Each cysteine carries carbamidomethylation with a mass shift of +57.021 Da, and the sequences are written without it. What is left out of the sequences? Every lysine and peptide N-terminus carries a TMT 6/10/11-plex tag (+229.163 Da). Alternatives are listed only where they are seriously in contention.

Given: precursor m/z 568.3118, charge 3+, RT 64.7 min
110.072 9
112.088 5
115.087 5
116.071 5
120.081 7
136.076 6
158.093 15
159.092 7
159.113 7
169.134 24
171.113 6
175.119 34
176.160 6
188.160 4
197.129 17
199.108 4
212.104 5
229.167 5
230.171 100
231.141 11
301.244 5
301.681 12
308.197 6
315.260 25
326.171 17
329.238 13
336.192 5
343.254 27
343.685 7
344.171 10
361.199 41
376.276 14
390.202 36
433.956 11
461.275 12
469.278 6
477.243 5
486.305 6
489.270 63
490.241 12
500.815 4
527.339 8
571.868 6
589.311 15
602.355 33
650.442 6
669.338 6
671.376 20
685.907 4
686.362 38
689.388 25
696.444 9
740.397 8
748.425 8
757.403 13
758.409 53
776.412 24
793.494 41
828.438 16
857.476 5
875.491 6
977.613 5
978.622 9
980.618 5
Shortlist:
1. CVLSSVAAPVEWR, probability 99%
Modified residues: only the fixed ones; Formula: C73[13C]4H124N19[15N]O21S; Error: +3.6 ppm; Intensity explained: 68%; Protein: Obscurin (Obscn, A2AAJ9); Taxon: Mus musculus; Order taken from the database: none
Annotation:
112.088 immonium R-NH3
158.093 y(1)-NH3
159.092 immonium W
169.134 PV-CO internal
171.113 VA internal
175.119 y(1)
197.129 PV internal
230.171 intact tag
326.171 PVE internal
343.685 y(5)^2+
344.171 y(2)-NH3
361.199 y(2)
390.202 b(1)
461.275 a(2)
489.270 b(2)
490.241 y(3)
589.311 y(4)
602.355 b(3)
669.338 y(5)-NH3
671.376 b(4)-H2O
686.362 y(5)
689.388 b(4)
748.425 a(5)
757.403 y(6)
758.409 b(5)-H2O
776.412 b(5)
828.438 y(7)
857.476 b(6)-H2O
875.491 b(6)

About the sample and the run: The sample derives from Mus musculus. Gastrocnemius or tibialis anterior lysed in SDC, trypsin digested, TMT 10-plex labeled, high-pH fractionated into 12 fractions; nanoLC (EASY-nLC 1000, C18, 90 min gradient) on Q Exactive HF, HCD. For digestion, trypsin was used. Acquisition instrument: Q Exactive HF.